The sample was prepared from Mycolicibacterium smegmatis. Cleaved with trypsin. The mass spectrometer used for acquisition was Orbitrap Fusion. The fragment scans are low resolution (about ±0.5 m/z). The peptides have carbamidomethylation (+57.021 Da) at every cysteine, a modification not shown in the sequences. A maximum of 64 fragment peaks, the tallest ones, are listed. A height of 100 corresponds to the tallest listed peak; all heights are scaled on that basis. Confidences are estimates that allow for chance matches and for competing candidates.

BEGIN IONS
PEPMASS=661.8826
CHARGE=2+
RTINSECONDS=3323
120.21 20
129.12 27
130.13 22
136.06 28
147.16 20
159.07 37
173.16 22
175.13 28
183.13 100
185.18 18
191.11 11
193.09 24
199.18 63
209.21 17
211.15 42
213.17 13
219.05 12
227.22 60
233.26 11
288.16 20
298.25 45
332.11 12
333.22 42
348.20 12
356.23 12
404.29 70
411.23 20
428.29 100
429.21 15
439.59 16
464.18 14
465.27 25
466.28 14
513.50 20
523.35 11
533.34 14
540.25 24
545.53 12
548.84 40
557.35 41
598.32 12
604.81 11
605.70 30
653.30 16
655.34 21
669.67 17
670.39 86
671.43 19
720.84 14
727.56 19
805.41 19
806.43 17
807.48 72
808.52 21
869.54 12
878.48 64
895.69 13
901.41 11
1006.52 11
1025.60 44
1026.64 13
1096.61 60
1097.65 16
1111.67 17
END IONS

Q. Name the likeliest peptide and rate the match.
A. ILAFAHLEPGVR [very strong, 99%]

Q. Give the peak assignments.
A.
imm. F	120.21
y1	175.13
a2	199.18
b2-H2O	209.21
b2	227.22
b3	298.25
y7²⁺	404.29
y4-NH3	411.23
y4	428.29
y4 isotope	429.21
y9²⁺	513.50
y10²⁺	548.84
y5	557.35
y11²⁺	605.70
y6	670.39
y6 isotope	671.43
y7	807.48
y7 isotope	808.52
y8	878.48
y9	1025.60
y9 isotope	1026.64
y10	1096.61
y10 isotope	1097.65